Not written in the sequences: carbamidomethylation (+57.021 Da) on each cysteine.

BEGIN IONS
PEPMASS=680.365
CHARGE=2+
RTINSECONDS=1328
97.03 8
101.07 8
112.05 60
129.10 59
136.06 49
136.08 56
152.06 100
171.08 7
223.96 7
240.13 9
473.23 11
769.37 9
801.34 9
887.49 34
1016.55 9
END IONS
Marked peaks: y8 (887.49), y9 +E (1016.55), b4 (473.23)
Hits: {"NTKEPNSTITVR": "60%"}
Observed mass: 1358.715 Da

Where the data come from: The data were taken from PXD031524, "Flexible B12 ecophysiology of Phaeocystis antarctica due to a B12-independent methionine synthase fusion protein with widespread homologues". The sample comes from Phaeocystis antarctica. Proteolytic enzyme: trypsin. Instrument: Q Exactive.